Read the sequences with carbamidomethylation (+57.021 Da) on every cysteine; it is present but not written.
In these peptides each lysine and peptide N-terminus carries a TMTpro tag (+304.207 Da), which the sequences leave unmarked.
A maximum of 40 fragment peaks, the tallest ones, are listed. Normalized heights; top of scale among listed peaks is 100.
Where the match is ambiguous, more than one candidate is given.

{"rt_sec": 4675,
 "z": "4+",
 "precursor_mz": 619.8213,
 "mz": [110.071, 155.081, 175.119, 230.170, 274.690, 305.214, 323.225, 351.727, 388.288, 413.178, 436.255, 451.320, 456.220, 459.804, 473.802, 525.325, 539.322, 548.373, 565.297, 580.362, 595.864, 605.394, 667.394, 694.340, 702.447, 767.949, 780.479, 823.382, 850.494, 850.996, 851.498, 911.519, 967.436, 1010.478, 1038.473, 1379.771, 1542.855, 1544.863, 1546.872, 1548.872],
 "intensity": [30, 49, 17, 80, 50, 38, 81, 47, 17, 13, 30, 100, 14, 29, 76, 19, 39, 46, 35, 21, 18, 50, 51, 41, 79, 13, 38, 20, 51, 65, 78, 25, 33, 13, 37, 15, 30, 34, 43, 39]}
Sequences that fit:
1) MEEESGAPGVPSGNGAPGPK, secure, 99%
Modified residues: only the fixed ones; Molecular formula: C93[13C]14H172N24[15N]4O36S; Theoretical neutral mass: 2475.2561 Da; Precursor error: +0.0 ppm; Share of listed intensity explained: 39%; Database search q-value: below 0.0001; Protein: Heterogeneous nuclear ribonucleoprotein M (HNRNPM, P52272); Location: 18-37; Neutral mass: 2475.256 Da
Peak assignments: 451.320 = y1, 548.373 = y2, 274.690 = y2 2+, 605.394 = y3, 702.447 = y4, 351.727 = y4 2+, 436.255 = b1, 565.297 = b2, 694.340 = b3, 823.382 = b4, 967.436 = b6, 1038.473 = b7, 1010.478 = a7, 413.178 = int(PSGNG), 305.214 = tag ion

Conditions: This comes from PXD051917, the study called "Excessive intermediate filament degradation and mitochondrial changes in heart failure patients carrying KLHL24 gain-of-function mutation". The sample under study is from Homo sapiens. Proteins were cut into peptides with trypsin. Spectra from Orbitrap Exploris 480, fragmentation method HCD.